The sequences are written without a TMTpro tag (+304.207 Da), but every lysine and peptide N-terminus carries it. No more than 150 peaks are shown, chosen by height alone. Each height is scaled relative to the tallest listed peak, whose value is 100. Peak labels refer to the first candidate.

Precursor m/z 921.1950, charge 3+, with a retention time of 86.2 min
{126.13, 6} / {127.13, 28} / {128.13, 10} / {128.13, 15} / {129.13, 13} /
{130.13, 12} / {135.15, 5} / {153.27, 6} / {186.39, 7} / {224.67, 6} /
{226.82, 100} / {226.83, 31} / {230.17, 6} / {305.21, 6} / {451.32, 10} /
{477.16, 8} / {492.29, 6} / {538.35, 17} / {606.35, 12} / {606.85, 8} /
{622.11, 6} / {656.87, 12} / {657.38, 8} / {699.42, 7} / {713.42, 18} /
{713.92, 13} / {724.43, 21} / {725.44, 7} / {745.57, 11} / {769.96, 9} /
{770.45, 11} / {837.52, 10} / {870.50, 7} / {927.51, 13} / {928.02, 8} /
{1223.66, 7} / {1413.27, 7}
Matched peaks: reporter ion 126.13, reporter ion 127.13, reporter ion 128.13, reporter ion 128.13, reporter ion 129.13, reporter ion 130.13, reporter ion 135.15, intact tag 305.21, y1 451.32, b3^2 492.29, y2 538.35, b5^2 606.35, b5^2 13C 606.85, b6^2 656.87, b7^2 713.42, b7^2 13C 713.92, y3 724.43, y3 13C 725.44, b8^2 769.96, b8^2 13C 770.45, y4 837.52, b10^2 870.50, b11^2 927.51, b11^2 13C 928.02, y8 1223.66
Candidate: MKDIDTLISNNALWSK (confidence 0.99)
Mods: only the fixed ones
Calculated monoisotopic mass: 2760.5666 Da
Error: -1.2 ppm
Explained intensity: 58%
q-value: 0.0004
Precursor neutral mass: 2760.563 Da
Stretches of unproven order: M1-D3, I4-D5, S9-N10

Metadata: Proteins were subjected to digestion with trypsin. These spectra were measured on Orbitrap Fusion Lumos.